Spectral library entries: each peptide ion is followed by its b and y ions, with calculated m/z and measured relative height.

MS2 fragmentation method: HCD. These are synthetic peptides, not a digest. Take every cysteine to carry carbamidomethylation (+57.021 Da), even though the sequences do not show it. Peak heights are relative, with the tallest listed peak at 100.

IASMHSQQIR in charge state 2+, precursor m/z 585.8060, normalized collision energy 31
175.119 17 y1
185.128 25 b2
272.160 33 b3
288.203 6 y2
384.709 63 y6++
416.262 7 y3
450.229 24 y7++
493.745 89 y8++
529.264 93 y9++
540.260 13 b5
544.320 19 y4
627.292 3 b6
631.352 100 y5
768.411 88 y6
883.409 6 b8
899.452 18 y7
986.484 51 y8
996.493 5 b9
1057.521 14 y9

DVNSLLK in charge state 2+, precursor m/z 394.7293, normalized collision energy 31
147.113 32 y1
215.103 17 b2
260.197 35 y2
329.146 3 b3
337.216 1 y6++
373.281 11 y3
416.178 2 b4
460.313 19 y4
574.356 100 y5
673.424 3 y6

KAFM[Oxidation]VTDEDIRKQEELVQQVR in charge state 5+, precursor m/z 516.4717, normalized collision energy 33
175.119 64 y1
200.139 10 b2
201.627 9 y3++
247.625 20 b4++
265.656 5 y4++
274.187 37 y2
315.190 3 y5++
347.208 54 b3
347.683 14 b6++
402.246 81 y3
494.243 41 b4
509.298 17 y12+++
526.936 2 b13+++
530.305 100 y4
547.641 4 y13+++
569.951 2 b14+++
590.655 10 y14+++
593.312 18 b5
612.965 4 b15+++
628.997 28 y15+++
650.659 11 b16+++
661.824 6 b11++
662.680 35 y16+++
694.359 5 b6
695.703 5 y17+++
706.902 7 y11++
742.457 11 y6
763.444 13 y12++
809.386 6 b7
820.958 10 y13++
871.500 5 y7
885.479 10 y14++
918.943 4 b15++
942.992 9 y15++
975.485 4 b16++
993.516 3 y16++
1053.456 6 b9

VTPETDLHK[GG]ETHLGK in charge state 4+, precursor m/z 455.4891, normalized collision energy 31
147.113 14 y1
201.123 45 b2
204.134 24 y2
278.166 2 y5++
317.218 15 y3
355.193 3 y8+++
392.888 17 y9+++
431.230 4 y10+++
454.277 5 y4
463.756 8 y7++
464.913 7 y11+++
528.266 7 b5
532.286 17 y8++
539.274 4 b13+++
540.278 100 y13+++
555.325 6 y5
568.291 2 b9++
573.960 3 y14+++
588.828 26 y9++
632.812 3 b10++
643.293 2 b6
646.341 9 y10++
684.367 7 y6
696.865 50 y11++
761.386 39 y12++
809.913 4 y13++
860.437 2 y14++
926.505 11 y7
1063.564 2 y8

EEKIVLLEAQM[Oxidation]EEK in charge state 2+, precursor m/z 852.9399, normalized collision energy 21
500.271 67 b4
599.340 67 b5
712.424 33 b6
723.897 33 y12++
751.329 67 y6
825.508 33 b7
880.372 100 y7
993.456 100 y8
1106.540 67 y9
1205.608 100 y10

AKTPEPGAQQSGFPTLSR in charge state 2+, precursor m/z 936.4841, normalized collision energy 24
175.119 3 y1
200.139 10 b2
262.151 2 y2
301.187 9 b3
375.235 2 y3
527.282 14 b5
573.336 13 y5
673.347 37 y13++
752.394 3 b8
777.425 1 y7
786.394 100 y15++
836.918 52 y16++
864.457 5 y8
880.452 2 b9
900.966 2 y17++
992.516 5 y9
1008.511 2 b10
1095.543 2 b11
1120.575 5 y10
1191.612 2 y11
1248.633 2 y12
1299.633 7 b13
1345.686 38 y13
1474.729 1 y14
1571.781 20 y15
1610.817 2 b16
1672.829 3 y16

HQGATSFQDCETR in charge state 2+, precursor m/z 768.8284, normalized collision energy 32
175.119 7 y1
266.125 44 b2
276.167 16 y2
323.146 7 b3
394.183 6 b4
565.240 24 y4
680.267 5 y5
808.325 6 y6
955.394 7 y7
1042.426 19 y8
1143.474 17 y9
1214.511 15 y10
1271.532 100 y11
1399.591 30 y12